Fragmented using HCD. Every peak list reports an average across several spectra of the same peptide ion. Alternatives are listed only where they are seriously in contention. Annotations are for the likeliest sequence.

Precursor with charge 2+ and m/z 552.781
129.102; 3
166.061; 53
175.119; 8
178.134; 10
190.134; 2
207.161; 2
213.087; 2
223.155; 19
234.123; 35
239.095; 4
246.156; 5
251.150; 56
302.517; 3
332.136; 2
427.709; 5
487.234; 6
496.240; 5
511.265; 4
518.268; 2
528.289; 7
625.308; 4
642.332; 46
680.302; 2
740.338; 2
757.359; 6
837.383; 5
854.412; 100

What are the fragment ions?
mz,ion
175.119,y1 +R
528.289,y4 +PQQ
642.332,y5 +N
757.359,y6 +D
854.412,y7 +P
427.709,y7(2+)
496.240,y8(2+) +H
251.150,b2 +IH
511.265,y4-NH3
625.308,y5-NH3
740.338,y6-NH3
837.383,y7-NH3
487.234,y8-H2O(2+)
223.155,a2
213.087,int(PD)
680.302,int(PDNPQQ)

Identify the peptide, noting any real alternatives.
IHPDNPQQR [secure]